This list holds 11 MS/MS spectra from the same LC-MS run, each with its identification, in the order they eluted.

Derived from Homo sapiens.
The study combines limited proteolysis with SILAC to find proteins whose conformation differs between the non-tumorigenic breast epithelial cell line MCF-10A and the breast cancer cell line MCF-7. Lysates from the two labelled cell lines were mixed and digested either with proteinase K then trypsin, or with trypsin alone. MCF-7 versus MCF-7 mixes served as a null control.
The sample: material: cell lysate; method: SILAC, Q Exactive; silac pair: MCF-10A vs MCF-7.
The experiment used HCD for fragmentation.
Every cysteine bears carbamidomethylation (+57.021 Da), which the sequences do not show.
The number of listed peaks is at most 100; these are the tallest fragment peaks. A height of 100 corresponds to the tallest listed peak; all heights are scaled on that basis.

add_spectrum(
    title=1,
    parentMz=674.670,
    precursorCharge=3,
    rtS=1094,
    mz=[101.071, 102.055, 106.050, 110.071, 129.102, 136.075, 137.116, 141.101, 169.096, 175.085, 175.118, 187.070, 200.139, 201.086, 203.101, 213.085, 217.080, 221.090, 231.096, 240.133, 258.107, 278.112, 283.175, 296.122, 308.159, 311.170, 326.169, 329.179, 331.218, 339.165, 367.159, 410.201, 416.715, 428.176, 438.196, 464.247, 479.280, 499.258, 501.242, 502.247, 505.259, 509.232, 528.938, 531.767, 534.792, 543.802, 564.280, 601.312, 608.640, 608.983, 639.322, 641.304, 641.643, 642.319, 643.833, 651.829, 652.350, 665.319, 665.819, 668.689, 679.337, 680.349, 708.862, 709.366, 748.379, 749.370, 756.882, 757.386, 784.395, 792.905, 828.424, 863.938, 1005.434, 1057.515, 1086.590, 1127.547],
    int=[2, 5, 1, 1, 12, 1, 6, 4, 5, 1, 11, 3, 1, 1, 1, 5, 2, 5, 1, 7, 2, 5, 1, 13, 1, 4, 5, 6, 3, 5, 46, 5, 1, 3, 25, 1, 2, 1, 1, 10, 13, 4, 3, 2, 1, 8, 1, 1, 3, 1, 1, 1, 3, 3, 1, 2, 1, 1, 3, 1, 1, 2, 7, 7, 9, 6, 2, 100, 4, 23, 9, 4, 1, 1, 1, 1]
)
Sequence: (pyro)-QSPAAAPGGTDEKPSGKERR
Posterior probability: 99%
Molecular formula: C83H136N28O31
Source protein: 26S proteasome non-ATPase regulatory subunit 2 (PSMD2, Q13200)
Protein's organism: Homo sapiens
Neutral mass: 2020.988 Da
Fragment ions: 101.071 immonium Q | 102.055 immonium E | 141.101 internal-PA-CO | 169.096 internal-PA | 175.118 y1 | 217.080 internal-TD | 240.133 internal-PAA | 278.112 b3-H2O | 296.122 b3 | 311.170 internal-PAAA | 331.218 y2 | 339.165 a4 | 367.159 b4 | 410.201 a5 | 428.176 internal-PGGTD | 438.196 b5 | 479.280 y8(2+) | 509.232 b6 | 534.792 y9-H2O(2+) | 543.802 y9(2+) | 601.312 y10(2+) | 680.349 y12(2+) | 708.862 y13(2+) | 709.366 y13(2+) isotope | 748.379 y14-H2O(2+) | 757.386 y14(2+) | 784.395 y15-NH3(2+) | 792.905 y15(2+) | 828.424 y16(2+) | 863.938 y17(2+) | 1086.590 y9

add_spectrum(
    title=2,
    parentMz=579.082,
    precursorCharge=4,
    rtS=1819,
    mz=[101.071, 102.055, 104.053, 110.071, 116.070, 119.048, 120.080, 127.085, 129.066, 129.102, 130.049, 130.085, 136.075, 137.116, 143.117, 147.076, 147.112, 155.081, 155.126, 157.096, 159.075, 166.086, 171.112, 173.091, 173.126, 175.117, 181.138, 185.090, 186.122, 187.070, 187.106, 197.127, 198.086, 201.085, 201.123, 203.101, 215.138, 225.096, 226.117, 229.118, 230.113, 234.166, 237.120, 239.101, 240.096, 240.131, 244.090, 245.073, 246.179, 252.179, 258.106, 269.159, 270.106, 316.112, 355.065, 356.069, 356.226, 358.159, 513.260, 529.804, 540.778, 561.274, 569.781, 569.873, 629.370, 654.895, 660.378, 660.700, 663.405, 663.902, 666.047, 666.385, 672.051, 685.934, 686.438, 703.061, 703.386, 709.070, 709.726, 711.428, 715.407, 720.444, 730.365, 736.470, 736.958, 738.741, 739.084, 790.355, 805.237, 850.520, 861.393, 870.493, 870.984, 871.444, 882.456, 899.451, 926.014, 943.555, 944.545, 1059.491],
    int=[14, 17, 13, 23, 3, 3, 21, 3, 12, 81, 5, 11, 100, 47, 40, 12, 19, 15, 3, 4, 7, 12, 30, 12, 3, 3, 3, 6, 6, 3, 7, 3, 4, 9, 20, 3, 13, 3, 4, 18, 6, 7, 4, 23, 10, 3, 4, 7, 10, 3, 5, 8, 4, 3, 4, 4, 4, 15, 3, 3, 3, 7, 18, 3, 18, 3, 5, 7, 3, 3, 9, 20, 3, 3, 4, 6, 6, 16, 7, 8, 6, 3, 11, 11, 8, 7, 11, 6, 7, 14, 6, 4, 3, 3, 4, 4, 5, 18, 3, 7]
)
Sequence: VAEQGEDITSKKDRGVLKIVK
Posterior probability: 90%
Molecular formula: C100H177N29O33
Source protein: Peptidyl-prolyl cis-trans isomerase FKBP5 (FKBP5, Q13451)
Protein's organism: Homo sapiens
Neutral mass: 2312.299 Da
Fragment ions: 101.071 immonium Q | 102.055 immonium E | 129.102 y1-H2O | 130.085 y1-NH3 | 143.117 a2 | 147.112 y1 | 171.112 b2 | 246.179 y2 | 569.873 y10-NH3(2+) | 629.370 y17(3+) | 672.051 y18(3+) | 685.934 y12(2+) | 686.438 y12(2+) isotope | 736.470 y13(2+) | 738.741 y20(3+) | 850.520 y15(2+) | 943.555 y17(2+)

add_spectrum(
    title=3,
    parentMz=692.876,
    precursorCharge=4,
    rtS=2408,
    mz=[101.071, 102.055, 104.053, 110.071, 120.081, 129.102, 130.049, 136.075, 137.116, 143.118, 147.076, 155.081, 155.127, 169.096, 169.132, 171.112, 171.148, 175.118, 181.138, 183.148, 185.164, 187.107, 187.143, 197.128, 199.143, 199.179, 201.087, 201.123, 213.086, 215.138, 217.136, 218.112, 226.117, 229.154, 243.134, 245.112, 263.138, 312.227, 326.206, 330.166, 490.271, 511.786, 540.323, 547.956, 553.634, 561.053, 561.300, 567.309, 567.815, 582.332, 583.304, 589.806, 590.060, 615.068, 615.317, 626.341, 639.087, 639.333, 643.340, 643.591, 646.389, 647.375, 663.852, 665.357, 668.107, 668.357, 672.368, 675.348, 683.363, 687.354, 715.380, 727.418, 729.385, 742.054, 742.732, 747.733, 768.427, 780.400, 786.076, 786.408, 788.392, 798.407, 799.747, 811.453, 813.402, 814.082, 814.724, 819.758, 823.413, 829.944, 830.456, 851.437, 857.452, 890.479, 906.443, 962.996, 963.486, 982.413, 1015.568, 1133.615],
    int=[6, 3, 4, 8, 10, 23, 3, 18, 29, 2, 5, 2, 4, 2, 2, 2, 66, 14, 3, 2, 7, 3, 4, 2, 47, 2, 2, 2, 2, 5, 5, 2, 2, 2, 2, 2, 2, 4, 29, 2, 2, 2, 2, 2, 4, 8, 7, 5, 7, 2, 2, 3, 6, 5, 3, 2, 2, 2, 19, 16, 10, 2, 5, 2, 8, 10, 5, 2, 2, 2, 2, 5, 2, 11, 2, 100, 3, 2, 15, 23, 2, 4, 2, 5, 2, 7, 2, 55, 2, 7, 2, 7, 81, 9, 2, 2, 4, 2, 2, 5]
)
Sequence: VVITDPEKLDQIRQRESDITKER
Posterior probability: 99%
Molecular formula: C117H202N36O41
Source protein: T-complex protein 1 subunit alpha (TCP1, P17987)
Protein's organism: Homo sapiens
Neutral mass: 2767.475 Da
Fragment ions: 101.071 immonium Q | 102.055 immonium E | 171.148 a2 | 175.118 y1 | 187.143 internal-IT-CO | 197.128 internal-IT-H2O | 199.143 b2 | 213.086 internal-DP | 215.138 internal-IT | 312.227 b3 | 330.166 internal-ITD | 553.634 y13(3+) | 583.304 internal-PEKLD | 615.068 y20(4+) | 615.317 y20(4+) isotope | 643.340 y21(4+) | 643.591 y21(4+) isotope | 646.389 y5 | 668.107 y22(4+) | 668.357 y22(4+) isotope | 672.368 y16(3+) | 715.380 y17(3+) | 747.733 y18(3+) | 786.076 y19(3+) | 786.408 y19(3+) isotope | 819.758 y20(3+) | 829.944 y13(2+) | 857.452 y21(3+) | 890.479 y22(3+)

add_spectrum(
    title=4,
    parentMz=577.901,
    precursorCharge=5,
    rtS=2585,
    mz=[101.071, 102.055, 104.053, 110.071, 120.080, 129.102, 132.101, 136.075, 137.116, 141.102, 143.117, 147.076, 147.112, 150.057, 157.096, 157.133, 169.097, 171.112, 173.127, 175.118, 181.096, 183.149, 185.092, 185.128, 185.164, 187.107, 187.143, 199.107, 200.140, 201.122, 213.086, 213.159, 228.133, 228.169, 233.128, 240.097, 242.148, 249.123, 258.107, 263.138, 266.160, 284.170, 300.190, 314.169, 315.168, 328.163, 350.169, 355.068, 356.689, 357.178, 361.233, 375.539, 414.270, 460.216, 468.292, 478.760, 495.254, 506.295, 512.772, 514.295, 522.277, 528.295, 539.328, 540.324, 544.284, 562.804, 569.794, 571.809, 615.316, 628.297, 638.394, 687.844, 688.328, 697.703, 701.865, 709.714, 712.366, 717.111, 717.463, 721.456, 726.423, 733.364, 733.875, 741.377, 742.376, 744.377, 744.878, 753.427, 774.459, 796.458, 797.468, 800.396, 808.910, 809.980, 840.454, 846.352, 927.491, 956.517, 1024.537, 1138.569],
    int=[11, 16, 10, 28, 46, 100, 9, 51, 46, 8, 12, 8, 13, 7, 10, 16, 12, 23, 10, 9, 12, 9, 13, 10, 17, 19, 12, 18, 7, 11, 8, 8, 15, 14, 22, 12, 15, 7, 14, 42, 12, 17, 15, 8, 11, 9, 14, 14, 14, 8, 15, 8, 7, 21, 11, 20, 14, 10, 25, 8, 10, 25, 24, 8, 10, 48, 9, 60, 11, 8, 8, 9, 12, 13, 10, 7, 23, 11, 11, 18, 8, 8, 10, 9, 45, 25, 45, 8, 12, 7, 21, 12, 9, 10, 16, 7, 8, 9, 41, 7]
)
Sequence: VKSSKGGPGSAVSPYPTFNPSSDVAALHK
Posterior probability: 99%
Molecular formula: C128H201N35O41
Source protein: Annexin A1 (ANXA1, P04083)
Protein's organism: Homo sapiens
Neutral mass: 2884.469 Da
Fragment ions: 110.071 immonium H | 120.080 immonium F | 129.102 y1-H2O | 136.075 immonium Y | 147.112 y1 | 228.169 b2 | 242.148 internal-VAA | 266.160 y2-H2O | 284.170 y2 | 357.178 internal-DVAA | 460.216 internal-PTFN | 468.292 y4 | 478.760 b11(2+) | 495.254 y14(3+) | 512.772 y10(2+) | 528.295 b12(2+) | 539.328 y5 | 562.804 b13-H2O(2+) | 569.794 y11(2+) | 571.809 b13(2+) | 638.394 y6 | 701.865 b15(2+) | 733.364 y14-H2O(2+) | 742.376 y14(2+) | 753.427 y7 | 840.454 y8 | 927.491 y9 | 956.517 b11 | 1024.537 y10 | 1138.569 y11

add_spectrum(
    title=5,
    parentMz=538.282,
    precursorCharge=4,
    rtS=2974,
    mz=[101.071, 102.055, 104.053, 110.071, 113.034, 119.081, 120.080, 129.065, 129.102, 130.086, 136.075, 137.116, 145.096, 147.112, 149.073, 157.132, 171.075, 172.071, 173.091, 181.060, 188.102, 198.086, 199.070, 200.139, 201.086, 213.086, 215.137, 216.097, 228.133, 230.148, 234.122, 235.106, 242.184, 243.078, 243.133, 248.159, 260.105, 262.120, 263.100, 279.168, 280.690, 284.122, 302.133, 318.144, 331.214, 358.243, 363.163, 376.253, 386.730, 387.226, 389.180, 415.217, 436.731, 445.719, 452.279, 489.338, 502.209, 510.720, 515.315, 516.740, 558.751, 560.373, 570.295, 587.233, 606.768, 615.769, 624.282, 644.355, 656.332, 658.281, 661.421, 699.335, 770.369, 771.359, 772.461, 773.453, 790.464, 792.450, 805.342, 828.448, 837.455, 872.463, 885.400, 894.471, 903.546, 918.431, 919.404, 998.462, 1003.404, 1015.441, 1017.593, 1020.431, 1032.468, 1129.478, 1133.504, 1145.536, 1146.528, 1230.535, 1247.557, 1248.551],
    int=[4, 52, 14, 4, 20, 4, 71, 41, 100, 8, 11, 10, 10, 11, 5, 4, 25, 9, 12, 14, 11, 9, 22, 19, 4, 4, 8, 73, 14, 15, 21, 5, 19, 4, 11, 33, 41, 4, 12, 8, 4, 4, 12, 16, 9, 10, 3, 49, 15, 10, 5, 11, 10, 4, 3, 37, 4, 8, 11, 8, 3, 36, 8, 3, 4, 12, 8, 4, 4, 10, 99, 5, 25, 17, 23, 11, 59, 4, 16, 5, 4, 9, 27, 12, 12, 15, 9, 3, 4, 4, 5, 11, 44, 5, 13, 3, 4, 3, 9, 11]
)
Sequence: TNFDAERDALNIETAIKTK
Posterior probability: 99%
Molecular formula: C92H152N26O33
Neutral mass: 2149.099 Da
Fragment ions: 102.055 immonium E | 120.080 immonium F | 129.102 y1-H2O | 130.086 y1-NH3 | 145.096 internal-TA-CO | 147.112 y1 | 173.091 internal-TA | 188.102 a2 | 198.086 b2-H2O | 199.070 b2-NH3 | 200.139 internal-LN-CO | 201.086 internal-AE | 215.137 internal-IE-CO | 216.097 b2 | 228.133 internal-LN | 230.148 y2-H2O | 235.106 internal-FD-CO | 242.184 internal-IK | 243.133 internal-IE | 248.159 y2 | 263.100 internal-FD | 280.690 y5(2+) | 284.122 internal-ETA-H2O | 302.133 internal-ETA | 331.214 y6(2+) | 358.243 y3-H2O | 363.163 b3 | 376.253 y3 | 386.730 y7-H2O(2+) | 387.226 y7-NH3(2+) | 415.217 internal-IETA | 452.279 y8(2+) | 489.338 y4 | 502.209 b9-NH3(2+) | 510.720 b9(2+) | 558.751 b10-NH3(2+) | 560.373 y5 | 615.769 b11-NH3(2+) | 624.282 b11(2+) | 661.421 y6 | 790.464 y7 | 828.448 y15-NH3(2+) | 894.471 y16(2+) | 903.546 y8 | 1003.404 b9-NH3 | 1017.593 y9 | 1020.431 b9 | 1133.504 b10 | 1230.535 b11-NH3 | 1247.557 b11 | 1248.551 b11 isotope

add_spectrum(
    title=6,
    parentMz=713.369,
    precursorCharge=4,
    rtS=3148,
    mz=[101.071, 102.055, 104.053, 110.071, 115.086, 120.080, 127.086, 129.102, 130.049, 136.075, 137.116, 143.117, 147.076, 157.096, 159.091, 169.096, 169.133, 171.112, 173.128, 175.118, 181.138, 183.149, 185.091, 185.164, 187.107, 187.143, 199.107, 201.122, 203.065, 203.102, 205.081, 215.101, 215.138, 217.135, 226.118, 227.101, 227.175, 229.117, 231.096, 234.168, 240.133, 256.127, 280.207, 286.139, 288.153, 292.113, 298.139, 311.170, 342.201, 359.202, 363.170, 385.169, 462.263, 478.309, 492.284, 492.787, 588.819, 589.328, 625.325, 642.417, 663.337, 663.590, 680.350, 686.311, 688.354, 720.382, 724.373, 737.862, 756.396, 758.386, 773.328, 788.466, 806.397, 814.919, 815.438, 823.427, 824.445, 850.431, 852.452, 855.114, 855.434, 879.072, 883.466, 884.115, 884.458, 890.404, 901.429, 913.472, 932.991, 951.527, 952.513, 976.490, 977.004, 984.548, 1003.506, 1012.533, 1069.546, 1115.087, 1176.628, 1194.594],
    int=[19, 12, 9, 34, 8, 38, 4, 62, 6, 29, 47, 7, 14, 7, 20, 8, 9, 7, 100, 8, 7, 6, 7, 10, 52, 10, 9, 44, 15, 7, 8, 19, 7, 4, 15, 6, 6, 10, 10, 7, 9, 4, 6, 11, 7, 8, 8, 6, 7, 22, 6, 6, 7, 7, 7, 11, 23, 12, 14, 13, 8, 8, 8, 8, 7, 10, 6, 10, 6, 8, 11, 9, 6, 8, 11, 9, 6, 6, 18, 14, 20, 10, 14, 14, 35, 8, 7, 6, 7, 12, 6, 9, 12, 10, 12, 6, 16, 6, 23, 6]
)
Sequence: TVSPAEKWSVHIAMHPQVNIYSVTR
Posterior probability: 99%
Molecular formula: C128H200N36O36S
Source protein: Fascin (FSCN1, Q16658)
Protein's organism: Homo sapiens
Neutral mass: 2849.447 Da
Fragment ions: 101.071 immonium Q | 102.055 immonium E | 104.053 immonium M | 110.071 immonium H | 136.075 immonium Y | 159.091 immonium W | 173.128 a2 | 175.118 y1 | 201.122 b2 | 256.127 internal-SPA | 288.153 b3 | 298.139 internal-PAE | 385.169 internal-SPAE | 462.263 y4 | 588.819 y10(2+) | 625.325 y5 | 663.337 y23(4+) | 663.590 y23(4+) isotope | 758.386 y13(2+) | 814.919 y14(2+) | 852.452 y7 | 855.114 y22(3+) | 883.466 y15(2+) | 884.115 y23(3+) | 932.991 y16(2+) | 951.527 y8 | 1069.546 y18(2+) | 1176.628 y10

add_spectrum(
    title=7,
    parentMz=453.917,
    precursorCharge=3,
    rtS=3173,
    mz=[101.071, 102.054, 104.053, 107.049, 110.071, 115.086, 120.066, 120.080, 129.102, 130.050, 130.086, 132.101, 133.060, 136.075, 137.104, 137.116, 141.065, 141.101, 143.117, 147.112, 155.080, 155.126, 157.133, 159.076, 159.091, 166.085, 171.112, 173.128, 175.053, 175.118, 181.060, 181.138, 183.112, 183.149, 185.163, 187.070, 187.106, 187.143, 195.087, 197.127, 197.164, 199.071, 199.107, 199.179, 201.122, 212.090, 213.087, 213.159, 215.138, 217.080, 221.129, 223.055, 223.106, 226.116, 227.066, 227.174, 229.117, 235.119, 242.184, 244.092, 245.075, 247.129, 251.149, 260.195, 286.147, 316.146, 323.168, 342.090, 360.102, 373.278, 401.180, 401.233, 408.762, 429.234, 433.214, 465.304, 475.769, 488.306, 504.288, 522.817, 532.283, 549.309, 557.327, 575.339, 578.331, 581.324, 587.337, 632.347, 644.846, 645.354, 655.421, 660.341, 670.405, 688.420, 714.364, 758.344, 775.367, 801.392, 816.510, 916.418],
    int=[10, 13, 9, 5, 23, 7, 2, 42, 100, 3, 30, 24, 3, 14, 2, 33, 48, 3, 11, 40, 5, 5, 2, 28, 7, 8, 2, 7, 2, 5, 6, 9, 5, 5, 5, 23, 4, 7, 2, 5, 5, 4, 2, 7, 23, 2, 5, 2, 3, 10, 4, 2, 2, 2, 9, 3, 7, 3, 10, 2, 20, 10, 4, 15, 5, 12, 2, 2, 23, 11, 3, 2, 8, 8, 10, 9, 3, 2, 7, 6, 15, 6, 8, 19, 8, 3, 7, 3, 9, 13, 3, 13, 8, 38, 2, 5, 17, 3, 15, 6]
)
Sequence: ADEDLKLSDLLK
Posterior probability: 99%
Molecular formula: C59H102N14O22
Source protein: Sorting nexin-6 (SNX6, Q9UNH7)
Protein's organism: Homo sapiens
Neutral mass: 1358.729 Da
Fragment ions: 102.054 immonium E | 129.102 y1-H2O | 130.086 y1-NH3 | 147.112 y1 | 159.076 a2 | 187.070 b2 | 187.143 y3(2+) | 242.184 y2-H2O | 260.195 y2 | 342.090 internal-DED-H2O | 360.102 internal-DED | 373.278 y3 | 408.762 y7(2+) | 429.234 internal-LSDL | 465.304 y8(2+) | 488.306 y4 | 522.817 y9(2+) | 557.327 y5-H2O | 575.339 y5 | 578.331 y10-H2O(2+) | 587.337 y10(2+) | 644.846 y11(2+) | 670.405 y6-H2O | 688.420 y6 | 816.510 y7

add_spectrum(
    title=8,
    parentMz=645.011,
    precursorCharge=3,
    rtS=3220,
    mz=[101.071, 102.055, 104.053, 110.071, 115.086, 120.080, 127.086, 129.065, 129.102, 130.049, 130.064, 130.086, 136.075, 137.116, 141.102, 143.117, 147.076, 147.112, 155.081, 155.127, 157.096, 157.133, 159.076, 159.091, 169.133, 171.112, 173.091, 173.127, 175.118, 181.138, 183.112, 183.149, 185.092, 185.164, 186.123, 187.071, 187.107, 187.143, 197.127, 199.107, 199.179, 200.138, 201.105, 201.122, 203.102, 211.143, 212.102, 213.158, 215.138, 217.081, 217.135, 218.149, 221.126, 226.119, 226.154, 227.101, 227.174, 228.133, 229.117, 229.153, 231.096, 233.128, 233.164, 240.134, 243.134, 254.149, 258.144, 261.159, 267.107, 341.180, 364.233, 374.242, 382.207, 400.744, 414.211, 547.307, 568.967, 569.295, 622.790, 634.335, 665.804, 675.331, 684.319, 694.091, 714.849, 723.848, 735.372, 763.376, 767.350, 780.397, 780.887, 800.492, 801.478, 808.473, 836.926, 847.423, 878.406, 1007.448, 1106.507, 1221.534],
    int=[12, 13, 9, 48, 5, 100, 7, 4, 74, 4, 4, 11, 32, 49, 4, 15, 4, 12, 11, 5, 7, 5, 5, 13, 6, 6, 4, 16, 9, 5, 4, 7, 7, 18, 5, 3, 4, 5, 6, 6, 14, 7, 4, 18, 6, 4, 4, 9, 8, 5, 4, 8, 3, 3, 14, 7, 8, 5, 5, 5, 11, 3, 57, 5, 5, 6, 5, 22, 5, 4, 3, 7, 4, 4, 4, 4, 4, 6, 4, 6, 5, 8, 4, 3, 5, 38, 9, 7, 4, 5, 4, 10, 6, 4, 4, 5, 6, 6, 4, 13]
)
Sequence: FILLPKDVEDESTGLEK
Posterior probability: 99%
Molecular formula: C87H141N19O30
Source protein: Serpin B5 (SERPINB5, P36952)
Protein's organism: Homo sapiens
Neutral mass: 1932.011 Da
Fragment ions: 102.055 immonium E | 120.080 immonium F | 129.102 y1-H2O | 130.086 y1-NH3 | 147.112 y1 | 233.164 a2 | 258.144 y2-H2O | 261.159 b2 | 341.180 internal-PKD | 374.242 b3 | 547.307 y5 | 634.335 y6 | 675.331 y12(2+) | 684.319 internal-PKDVED | 714.849 y13-H2O(2+) | 723.848 y13(2+) | 735.372 b13-H2O(2+) | 763.376 y7 | 780.397 y14(2+) | 836.926 y15(2+) | 878.406 y8 | 1007.448 y9 | 1106.507 y10 | 1221.534 y11

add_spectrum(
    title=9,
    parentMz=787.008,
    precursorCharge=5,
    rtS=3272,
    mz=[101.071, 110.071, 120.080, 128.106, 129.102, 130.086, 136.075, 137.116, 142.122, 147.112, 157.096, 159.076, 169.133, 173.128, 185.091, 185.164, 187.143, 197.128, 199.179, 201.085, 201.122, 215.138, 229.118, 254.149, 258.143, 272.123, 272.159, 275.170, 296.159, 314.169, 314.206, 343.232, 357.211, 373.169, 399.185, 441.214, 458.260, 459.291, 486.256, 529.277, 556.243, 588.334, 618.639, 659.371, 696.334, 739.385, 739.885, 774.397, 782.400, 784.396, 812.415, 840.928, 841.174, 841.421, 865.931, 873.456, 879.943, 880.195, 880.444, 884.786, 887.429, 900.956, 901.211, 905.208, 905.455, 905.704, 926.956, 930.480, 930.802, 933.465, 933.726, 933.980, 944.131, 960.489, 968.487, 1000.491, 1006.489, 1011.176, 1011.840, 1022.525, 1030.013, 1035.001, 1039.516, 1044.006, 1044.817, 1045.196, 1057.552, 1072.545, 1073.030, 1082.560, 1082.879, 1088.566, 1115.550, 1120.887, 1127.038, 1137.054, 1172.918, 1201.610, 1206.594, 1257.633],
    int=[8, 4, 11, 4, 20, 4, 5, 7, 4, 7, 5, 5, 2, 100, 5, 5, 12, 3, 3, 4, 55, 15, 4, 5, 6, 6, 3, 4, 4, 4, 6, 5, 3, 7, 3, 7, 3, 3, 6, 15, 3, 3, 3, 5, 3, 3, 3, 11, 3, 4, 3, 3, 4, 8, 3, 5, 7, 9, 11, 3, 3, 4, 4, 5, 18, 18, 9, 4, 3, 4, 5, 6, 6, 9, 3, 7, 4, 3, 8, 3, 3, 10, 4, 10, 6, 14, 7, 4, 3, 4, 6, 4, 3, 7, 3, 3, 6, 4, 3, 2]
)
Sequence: TVITGVDIVMNHHLQETSFTKEAYKKYIKDYMK
Posterior probability: 90%
Molecular formula: C178H280N44O52S2
Source protein: Translationally-controlled tumor protein (TPT1, P13693)
Protein's organism: Homo sapiens
Neutral mass: 3930.004 Da
Fragment ions: 101.071 immonium Q | 110.071 immonium H | 120.080 immonium F | 129.102 y1-H2O | 130.086 y1-NH3 | 136.075 immonium Y | 147.112 y1 | 173.128 a2 | 201.122 b2 | 254.149 internal-ITG-H2O | 258.143 internal-TGV | 272.123 internal-GVD | 272.159 internal-ITG | 314.206 b3 | 357.211 internal-IKD | 373.169 internal-TGVD | 441.214 y3 | 556.243 y4 | 960.489 y7 | 1011.840 y24(3+) | 1072.545 y17(2+) | 1082.560 y26(3+) | 1088.566 y8 | 1120.887 y27(3+) | 1137.054 y18(2+) | 1172.918 y29(3+) | 1206.594 y30(3+) | 1257.633 y20(2+)

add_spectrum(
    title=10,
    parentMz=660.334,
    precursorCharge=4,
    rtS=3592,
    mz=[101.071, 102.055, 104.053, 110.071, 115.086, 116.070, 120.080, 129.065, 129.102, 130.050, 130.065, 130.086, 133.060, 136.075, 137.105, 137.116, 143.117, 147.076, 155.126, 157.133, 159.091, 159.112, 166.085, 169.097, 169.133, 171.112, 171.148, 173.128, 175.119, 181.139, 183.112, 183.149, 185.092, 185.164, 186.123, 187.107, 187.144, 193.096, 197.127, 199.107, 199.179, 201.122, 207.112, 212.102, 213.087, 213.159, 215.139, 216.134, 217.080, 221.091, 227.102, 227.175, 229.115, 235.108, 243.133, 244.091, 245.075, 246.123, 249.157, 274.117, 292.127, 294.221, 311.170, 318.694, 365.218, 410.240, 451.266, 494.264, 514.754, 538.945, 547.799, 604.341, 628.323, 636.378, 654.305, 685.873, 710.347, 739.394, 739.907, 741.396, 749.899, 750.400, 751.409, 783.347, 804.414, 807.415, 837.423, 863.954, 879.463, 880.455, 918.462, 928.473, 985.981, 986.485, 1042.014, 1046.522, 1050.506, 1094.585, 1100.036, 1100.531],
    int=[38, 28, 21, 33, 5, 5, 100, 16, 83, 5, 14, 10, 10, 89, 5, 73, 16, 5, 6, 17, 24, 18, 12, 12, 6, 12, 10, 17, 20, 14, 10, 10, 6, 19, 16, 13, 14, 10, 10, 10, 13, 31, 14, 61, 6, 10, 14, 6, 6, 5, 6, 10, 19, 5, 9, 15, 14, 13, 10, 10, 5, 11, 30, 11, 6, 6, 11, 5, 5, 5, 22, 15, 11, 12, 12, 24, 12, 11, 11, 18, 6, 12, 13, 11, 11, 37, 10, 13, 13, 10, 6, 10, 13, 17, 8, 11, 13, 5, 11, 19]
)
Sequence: GAPNVVEDEIDQYLSKQDGKIYR isolated at M+1
Posterior probability: 85%
Molecular formula: C115H181N31O40
Source protein: Nuclear protein localization protein 4 homolog (NPLOC4, Q8TAT6)
Protein's organism: Homo sapiens
Neutral mass: 2637.307 Da (M+1 peak)
Fragment ions: 101.071 a2 | 102.055 immonium E | 129.065 b2 | 136.075 immonium Y | 175.119 y1 | 311.170 internal-PNV | 318.694 y5(2+) | 410.240 internal-PNVV | 451.266 y3 | 547.799 y9(2+) | 604.341 y10(2+) | 636.378 y5 | 654.305 internal-PNVVED | 685.873 y11(2+) | 741.396 y12-NH3(2+) | 749.899 y12(2+) | 750.400 y12(2+) isotope | 751.409 y6 | 807.415 y13(2+) | 863.954 y14(2+) | 879.463 y7 | 928.473 y15(2+) | 985.981 y16(2+) | 986.485 y16(2+) isotope | 1042.014 y17-NH3(2+) | 1050.506 y17(2+) | 1094.585 y9 | 1100.036 y18(2+) | 1100.531 y18(2+) isotope

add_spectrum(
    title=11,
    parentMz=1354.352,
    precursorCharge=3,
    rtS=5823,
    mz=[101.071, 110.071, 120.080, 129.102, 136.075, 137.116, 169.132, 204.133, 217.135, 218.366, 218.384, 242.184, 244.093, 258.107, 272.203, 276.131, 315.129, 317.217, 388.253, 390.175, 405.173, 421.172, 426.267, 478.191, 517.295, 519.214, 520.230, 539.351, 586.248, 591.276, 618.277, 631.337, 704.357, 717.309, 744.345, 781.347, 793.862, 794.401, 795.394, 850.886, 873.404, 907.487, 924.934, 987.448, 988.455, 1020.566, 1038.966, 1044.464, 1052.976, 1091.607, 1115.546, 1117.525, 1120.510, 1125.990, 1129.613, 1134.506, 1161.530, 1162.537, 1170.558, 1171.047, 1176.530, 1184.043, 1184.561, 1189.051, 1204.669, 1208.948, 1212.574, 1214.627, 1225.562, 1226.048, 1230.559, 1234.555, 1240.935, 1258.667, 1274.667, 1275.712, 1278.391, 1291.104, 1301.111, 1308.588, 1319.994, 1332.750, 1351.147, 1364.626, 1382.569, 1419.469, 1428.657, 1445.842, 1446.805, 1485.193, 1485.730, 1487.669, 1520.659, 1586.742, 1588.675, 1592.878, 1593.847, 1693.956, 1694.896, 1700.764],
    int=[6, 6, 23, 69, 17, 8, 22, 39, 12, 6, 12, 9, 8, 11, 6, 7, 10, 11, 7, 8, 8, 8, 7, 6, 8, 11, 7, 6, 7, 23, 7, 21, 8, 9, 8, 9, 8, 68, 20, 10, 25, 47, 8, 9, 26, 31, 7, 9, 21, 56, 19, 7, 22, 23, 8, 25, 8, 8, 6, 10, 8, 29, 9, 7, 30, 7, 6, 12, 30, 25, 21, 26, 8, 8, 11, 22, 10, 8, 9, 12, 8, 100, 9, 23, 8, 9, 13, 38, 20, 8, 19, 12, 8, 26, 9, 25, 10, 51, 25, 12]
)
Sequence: LMEDLDRNKDQEVNFQEYVTFLGALALIYNEALKG isolated at M+1
Posterior probability: 90%
Molecular formula: C182H283N45O58S
Source protein: Protein S100-A6 (S100A6, P06703)
Protein's organism: Homo sapiens
Neutral mass: 4060.034 Da (M+1 peak)
Fragment ions: 101.071 immonium Q | 120.080 immonium F | 136.075 immonium Y | 204.133 y2 | 217.135 a2 | 242.184 internal-LK | 244.093 internal-DQ | 258.107 internal-QE | 276.131 internal-FQ | 315.129 internal-NEA | 317.217 y3 | 388.253 y4 | 390.175 internal-NFQ | 405.173 internal-FQE | 421.172 internal-QEY | 478.191 internal-YNEA | 517.295 y5 | 519.214 internal-NFQE | 631.337 y6 | 717.309 b6 | 744.345 b12(2+) | 793.862 b13(2+) | 794.401 y7 | 850.886 b14(2+) | 873.404 b7 | 907.487 y8 | 987.448 b8 | 988.455 b16(2+) | 1020.566 y9 | 1044.464 b17-NH3(2+) | 1052.976 b17(2+) | 1091.607 y10 | 1115.546 b9 | 1125.990 b18-NH3(2+) | 1134.506 b18(2+) | 1184.043 b19(2+) | 1204.669 y11 | 1212.574 b10-H2O | 1225.562 b20-H2O(2+) | 1226.048 b20-NH3(2+) | 1230.559 b10 | 1234.555 b20(2+) | 1275.712 y12 | 1332.750 y13 | 1364.626 b22(2+) | 1428.657 b24(2+) | 1445.842 y14 | 1485.193 b25(2+) | 1487.669 b12 | 1586.742 b13 | 1592.878 y15 | 1693.956 y16 | 1700.764 b14